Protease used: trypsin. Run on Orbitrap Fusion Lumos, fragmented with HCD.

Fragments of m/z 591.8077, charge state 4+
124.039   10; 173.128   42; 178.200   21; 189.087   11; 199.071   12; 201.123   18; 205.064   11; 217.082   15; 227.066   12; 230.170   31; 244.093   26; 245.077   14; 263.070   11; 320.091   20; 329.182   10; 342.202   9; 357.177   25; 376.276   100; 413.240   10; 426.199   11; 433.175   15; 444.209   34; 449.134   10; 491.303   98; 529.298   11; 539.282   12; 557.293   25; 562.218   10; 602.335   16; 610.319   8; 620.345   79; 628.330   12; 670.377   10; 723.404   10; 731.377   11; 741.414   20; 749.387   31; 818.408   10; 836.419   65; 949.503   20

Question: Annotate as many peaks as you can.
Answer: y(1) (376.276), y(2) (491.303), y(3) (620.345), y(5) (836.419), a(2) (173.128), b(4) (444.209), cleaved tag (230.170), y(4) (749.387), internal QD (244.093), b(5) (557.293), internal LQD (357.177), internal GM[Oxidation]D (320.091), b(7) (741.414), y(6) (949.503), b(2) (201.123), y(3)-H2O (602.335), internal LGM[Oxidation]D (433.175), internal SE (217.082), internal DE (245.077), internal SE-H2O (199.071), b(5)-H2O (539.282), internal DE-H2O (227.066), internal SE-CO (189.087), internal M[Oxidation]D (263.070), b(4)-H2O (426.199), a(5) (529.298), y(4)-H2O (731.377), internal GM[Oxidation] (205.064), y(5)-H2O (818.408), b(3) (329.182), b(6) (670.377), b(7)-H2O (723.404), internal DIIA (413.240), internal GM[Oxidation]DE (449.134), internal DII (342.202)

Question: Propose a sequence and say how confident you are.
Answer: SLQDIIAILGM[Oxidation]DELSEEDK[TMT6plex]
ID confidence: 0.99